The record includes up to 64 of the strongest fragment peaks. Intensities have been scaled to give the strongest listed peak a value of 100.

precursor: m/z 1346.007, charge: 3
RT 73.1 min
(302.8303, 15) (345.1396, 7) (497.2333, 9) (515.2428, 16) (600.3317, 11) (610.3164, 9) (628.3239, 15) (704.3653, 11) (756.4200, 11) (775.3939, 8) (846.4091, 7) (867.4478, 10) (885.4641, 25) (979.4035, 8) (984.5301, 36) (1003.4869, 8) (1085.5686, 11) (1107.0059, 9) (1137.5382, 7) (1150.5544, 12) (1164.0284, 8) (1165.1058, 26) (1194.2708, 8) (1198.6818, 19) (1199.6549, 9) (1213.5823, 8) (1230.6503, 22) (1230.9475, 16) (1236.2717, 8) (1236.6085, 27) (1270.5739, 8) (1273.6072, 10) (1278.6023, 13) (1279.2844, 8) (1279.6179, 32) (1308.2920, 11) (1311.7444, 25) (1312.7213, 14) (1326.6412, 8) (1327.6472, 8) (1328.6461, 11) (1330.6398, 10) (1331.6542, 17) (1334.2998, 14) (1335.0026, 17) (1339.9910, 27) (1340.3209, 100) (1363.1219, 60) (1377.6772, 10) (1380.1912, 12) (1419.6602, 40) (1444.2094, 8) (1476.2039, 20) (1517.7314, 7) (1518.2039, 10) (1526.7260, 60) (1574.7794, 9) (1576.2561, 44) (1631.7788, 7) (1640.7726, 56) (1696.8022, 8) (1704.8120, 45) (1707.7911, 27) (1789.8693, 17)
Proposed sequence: LSEQGLKEVTLLGQNVNSFRDNSEVQFNNAGSANLSR
ID confidence: 0.99
PTMs: none
Calculated mass: 4035.0046 Da
Bonds covered: 22 of 36
Protein: Mitochondrial tRNA methylthiotransferase CDK5RAP1 (Cdk5rap1, Q8BTW8)
Protein positions: 288-324
Taxon: Mus musculus
Stretches of unproven order: L1-S2, G13-Q14, S18-D21, N22-E24, G31-R37
Assigned peaks:
prec-17^3: 1340.32
y28^2: 1526.73
y25^2: 1363.12
y30^2: 1640.77
y31^2: 1704.81
y29^2: 1576.26
y26^2: 1419.66
b9: 984.53
y35^3 iso1: 1279.62
prec-18^3: 1339.99
y16: 1707.79
y34^3 iso1: 1236.61
b21^2: 1165.11
b8: 885.46
b12: 1311.74
y27^2: 1476.20
b11: 1198.68
y33^2: 1789.87
b5: 515.24
b6: 628.32
y12: 1278.60
y11: 1150.55
y7: 704.37
b10: 1085.57
b7: 756.42
a6: 600.33
y28-17^2: 1518.20
b8-18: 867.45
y13: 1377.68
y20^2: 1107.01
b6-18: 610.32
b5-18: 497.23
y21^2: 1164.03
y34^3: 1236.27
y23^2: 1270.57
y10: 1003.49
y22^2: 1213.58
y8: 775.39
y35^3: 1279.28
y28-18^2: 1517.73
y30-18^2: 1631.78
int(SEQ): 345.14

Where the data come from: The origin of the sample is Mus musculus. Proteolysis was carried out with trypsin. MS instrument: Q Exactive HF-X | fragmentation: HCD.